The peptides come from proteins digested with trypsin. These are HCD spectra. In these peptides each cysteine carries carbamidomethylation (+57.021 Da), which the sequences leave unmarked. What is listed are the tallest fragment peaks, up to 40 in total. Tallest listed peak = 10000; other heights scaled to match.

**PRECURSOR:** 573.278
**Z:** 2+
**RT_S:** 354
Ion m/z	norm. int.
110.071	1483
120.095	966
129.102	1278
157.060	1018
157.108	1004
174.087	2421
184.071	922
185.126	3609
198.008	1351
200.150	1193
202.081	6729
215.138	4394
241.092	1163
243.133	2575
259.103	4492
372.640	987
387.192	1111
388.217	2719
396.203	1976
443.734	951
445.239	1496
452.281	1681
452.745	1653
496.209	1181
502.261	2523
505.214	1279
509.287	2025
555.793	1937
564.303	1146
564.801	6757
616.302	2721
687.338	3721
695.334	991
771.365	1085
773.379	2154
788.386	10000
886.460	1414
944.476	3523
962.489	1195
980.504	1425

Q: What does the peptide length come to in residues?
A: 13 residues long.

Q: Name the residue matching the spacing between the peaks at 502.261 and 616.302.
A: Difference 114.041, in line with asparagine (N) (residue mass 114.043).

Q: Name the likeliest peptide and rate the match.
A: NSGVTANGGPGSK [firm]

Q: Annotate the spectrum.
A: 388.217 [y4]; 445.239 [y5]; 502.261 [y6]; 616.302 [y7]; 687.338 [y8]; 788.386 [y9]; 944.476 [y11]; 202.081 [b2]; 259.103 [b3]; 129.102 [y1-18]; 771.365 [y9-17]; 184.071 [b2-18]; 241.092 [b3-18]; 174.087 [a2]